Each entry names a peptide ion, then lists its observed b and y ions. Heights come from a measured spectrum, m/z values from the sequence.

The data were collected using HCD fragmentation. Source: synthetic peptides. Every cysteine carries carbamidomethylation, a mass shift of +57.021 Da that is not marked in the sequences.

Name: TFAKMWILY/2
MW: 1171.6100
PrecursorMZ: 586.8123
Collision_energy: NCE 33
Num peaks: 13
182.081 95 y1
249.123 28 b2
295.165 62 y2
320.160 9 b3
383.191 6 b6(2+)
439.733 5 b7(2+)
448.255 11 b4
579.296 21 b5
765.375 61 b6
853.464 4 y6
878.459 100 b7
924.501 19 y7
991.543 16 b8

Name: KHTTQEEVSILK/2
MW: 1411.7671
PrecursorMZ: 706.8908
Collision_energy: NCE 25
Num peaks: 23
147.113 8 y1
260.197 11 y2
266.161 14 b2
367.209 2 b3
373.281 1 y3
460.313 2 y4
520.754 4 b9(2+)
559.381 2 y5
577.296 4 b10(2+)
633.838 28 b11(2+)
642.843 100 y11(2+)
688.424 2 y6
725.358 2 b6
817.467 2 y7
854.400 3 b7
945.525 3 y8
953.469 3 b8
1040.501 3 b9
1046.573 9 y9
1147.620 26 y10
1153.585 6 b10
1266.669 6 b11
1284.679 4 y11

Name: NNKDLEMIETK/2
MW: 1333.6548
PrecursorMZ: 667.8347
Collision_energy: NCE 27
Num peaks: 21
147.113 23 y1
229.093 22 b2
248.160 80 y2
357.188 5 b3
377.203 25 y3
472.215 17 b4
490.287 13 y4
544.258 3 b9(2+)
553.792 35 y9(2+)
585.299 9 b5
610.813 50 y10(2+)
621.328 25 y5
714.342 13 b6
750.370 28 y6
845.382 13 b7
863.454 31 y7
958.466 11 b8
978.481 100 y8
1087.509 23 b9
1106.576 37 y9
1188.557 6 b10

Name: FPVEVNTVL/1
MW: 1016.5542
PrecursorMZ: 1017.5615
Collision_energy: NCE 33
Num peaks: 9
231.170 3 y2
245.128 36 b2
344.197 25 b3
473.239 100 b4
572.308 34 b5
686.351 17 b6
787.398 9 b7
870.493 2 y8
886.467 3 b8

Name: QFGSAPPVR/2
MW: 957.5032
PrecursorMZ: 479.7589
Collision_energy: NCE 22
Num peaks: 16
175.119 3 y1
234.650 13 y4(2+)
270.169 3 y5(2+)
276.134 13 b2
313.685 1 y6(2+)
333.156 2 b3
342.195 3 y7(2+)
371.240 7 y3
415.730 2 y8(2+)
420.188 2 b4
468.293 100 y4
491.225 3 b5
539.330 17 y5
626.362 4 y6
683.383 28 y7
830.452 2 y8

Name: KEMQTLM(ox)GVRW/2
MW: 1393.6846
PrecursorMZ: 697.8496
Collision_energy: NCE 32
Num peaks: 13
205.097 24 y1
258.145 20 b2
361.198 27 y2
389.185 10 b3
503.761 10 y8(2+)
517.288 26 y4
664.324 24 y5
777.408 37 y6
878.455 57 y7
1006.514 49 y8
1137.554 100 y9
1190.602 10 b10
1266.597 53 y10

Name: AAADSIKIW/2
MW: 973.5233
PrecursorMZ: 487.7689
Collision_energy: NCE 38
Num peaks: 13
143.081 100 b2
205.097 20 y1
214.119 9 b3
318.181 12 y2
329.146 4 b4
416.178 3 b5
446.276 31 y3
529.262 1 b6
559.360 5 y4
646.392 8 y5
761.419 6 y6
770.441 3 b8
832.456 4 y7

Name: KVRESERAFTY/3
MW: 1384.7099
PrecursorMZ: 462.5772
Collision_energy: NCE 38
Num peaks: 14
182.081 100 y1
228.171 2 b2
283.129 18 y2
365.198 3 b6(2+)
384.272 3 b3
443.249 42 b7(2+)
478.767 21 b8(2+)
552.301 29 b9(2+)
602.825 9 b10(2+)
629.315 59 y10(2+)
657.336 4 y5
729.389 11 b6
873.410 5 y7
1002.453 4 y8

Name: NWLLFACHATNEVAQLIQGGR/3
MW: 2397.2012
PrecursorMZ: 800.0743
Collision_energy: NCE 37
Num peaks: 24
175.119 27 y1
289.162 41 y3
301.130 92 b2
386.227 5 y7(2+)
414.214 91 b3
417.220 42 y4
527.298 6 b4
530.305 56 y5
643.389 51 y6
747.395 11 y14(2+)
771.447 39 y7
827.410 5 y15(2+)
842.484 100 y8
936.463 13 y17(2+)
941.553 32 y9
993.005 9 y18(2+)
1049.547 10 y19(2+)
1070.595 19 y10
1184.638 27 y11
1214.578 5 b10
1285.686 48 y12
1356.723 50 y13
1457.663 8 b12
1493.782 15 y14